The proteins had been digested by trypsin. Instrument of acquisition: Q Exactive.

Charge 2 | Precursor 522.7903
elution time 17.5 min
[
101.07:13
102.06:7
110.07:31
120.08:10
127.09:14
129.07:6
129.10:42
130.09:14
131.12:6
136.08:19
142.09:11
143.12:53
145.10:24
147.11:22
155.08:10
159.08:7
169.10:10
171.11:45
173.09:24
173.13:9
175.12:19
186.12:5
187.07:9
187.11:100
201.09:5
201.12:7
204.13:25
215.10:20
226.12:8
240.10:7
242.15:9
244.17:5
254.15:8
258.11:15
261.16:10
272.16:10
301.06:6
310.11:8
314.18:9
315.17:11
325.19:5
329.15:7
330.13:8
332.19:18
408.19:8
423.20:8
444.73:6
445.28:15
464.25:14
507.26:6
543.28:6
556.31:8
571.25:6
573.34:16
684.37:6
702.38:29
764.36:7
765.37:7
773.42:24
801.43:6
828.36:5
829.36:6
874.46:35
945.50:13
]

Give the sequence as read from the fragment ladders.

The precursor appears at m/z 522.7903 with charge 2+; its neutral mass is 1043.566 Da.

y ladder (C-terminus first), start = water + proton (19.018):
y1 147.11: +128.09 = K
y2 204.13: +57.02 = G
y3 332.19: +128.06 = Q
y4 445.28: +113.09 = L/I
y5 573.34: +128.06 = Q
y6 702.38: +129.04 = E
y7 773.42: +71.04 = A
y8 874.46: +101.04 = T
y9 945.50: +71.04 = A
MH+ - last y ion: 99.07 = V

b series | from N-terminus | start H+ (1.007):
b2 171.11: +170.10 = a gap consistent with A + V, or G + L/I
b3 272.16: +101.05 = T

The spectrum is assigned to VATAEQLQGK, calculated mass 1043.561 Da. The ladders do not distinguish L from I.

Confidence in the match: very strong, 99%
Peak identities:
* 101.07 = imm Q
* 102.06 = imm E
* 129.10 = y1-H2O
* 130.09 = y1-NH3
* 143.12 = a2
* 145.10 = internal AT-CO
* 147.11 = y1
* 155.08 = internal AT-H2O
* 171.11 = b2
* 173.09 = internal AT
* 186.12 = y2-H2O
* 187.11 = y2-NH3
* 201.09 = internal AE
* 204.13 = y2
* 240.10 = internal EQ-H2O
* 242.15 = internal QL
* 244.17 = a3
* 254.15 = b3-H2O
* 258.11 = internal EQ
* 272.16 = b3
* 314.18 = y3-H2O
* 315.17 = y3-NH3
* 325.19 = b4-H2O
* 329.15 = internal AEQ
* 332.19 = y3
* 445.28 = y4
* 464.25 = y9-H2O^2
* 556.31 = y5-NH3
* 573.34 = y5
* 684.37 = y6-H2O
* 702.38 = y6
* 773.42 = y7
* 874.46 = y8
* 945.50 = y9